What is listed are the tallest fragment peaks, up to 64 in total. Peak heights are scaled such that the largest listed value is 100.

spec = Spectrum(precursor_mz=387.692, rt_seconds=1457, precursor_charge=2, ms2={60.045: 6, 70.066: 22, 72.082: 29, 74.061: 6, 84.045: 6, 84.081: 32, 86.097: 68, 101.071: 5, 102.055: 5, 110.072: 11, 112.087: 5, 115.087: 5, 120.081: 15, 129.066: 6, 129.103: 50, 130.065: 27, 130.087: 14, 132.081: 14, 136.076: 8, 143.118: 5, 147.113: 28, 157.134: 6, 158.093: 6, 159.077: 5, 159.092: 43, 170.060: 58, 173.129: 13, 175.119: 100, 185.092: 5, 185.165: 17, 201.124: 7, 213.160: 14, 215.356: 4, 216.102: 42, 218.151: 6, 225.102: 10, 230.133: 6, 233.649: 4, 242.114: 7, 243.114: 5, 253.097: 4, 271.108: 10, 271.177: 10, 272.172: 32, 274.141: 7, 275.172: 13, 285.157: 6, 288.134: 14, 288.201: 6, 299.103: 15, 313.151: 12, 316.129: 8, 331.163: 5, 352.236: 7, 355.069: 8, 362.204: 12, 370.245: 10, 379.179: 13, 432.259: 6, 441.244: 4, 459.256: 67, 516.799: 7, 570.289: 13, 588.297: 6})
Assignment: WEPSGAK [very strong]
PTMs: none
Elemental formula: C35H51N9O11
Protein's organism: Ectocarpus siliculosus
Neutral mass: 773.369 Da
Explained peaks: 147.113 [y1] | 218.151 [y2] | 275.172 [y3] | 362.204 [y4] | 459.256 [y5] | 230.133 [y5++] | 588.297 [y6] | 316.129 [b2] | 129.103 [y1-H2O] | 130.087 [y1-NH3] | 201.124 [y2-NH3] | 441.244 [y5-H2O] | 570.289 [y6-H2O] | 288.134 [a2] | 379.179 [precursor-NH3++] | 242.114 [internal-PSG] | 313.151 [internal-PSGA] | 60.045 [imm. S] | 70.066 [imm. P] | 84.045 [imm. E-H2O] | 84.081 [imm. K-NH3] | 102.055 [imm. E] | 159.092 [imm. W]

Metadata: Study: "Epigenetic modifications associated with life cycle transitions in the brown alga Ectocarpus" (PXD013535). This one is from Ectocarpus siliculosus. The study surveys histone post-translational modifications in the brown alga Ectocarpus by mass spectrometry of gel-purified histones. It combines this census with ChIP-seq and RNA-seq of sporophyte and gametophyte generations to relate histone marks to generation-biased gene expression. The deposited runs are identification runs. Experimental condition: strain: Ec32; material: histones from isolated nuclei; extract: acid-extracted histones, SDS-PAGE gel band, protease digest. The sample was digested using trypsin. Measured on Q Exactive HF-X (HCD).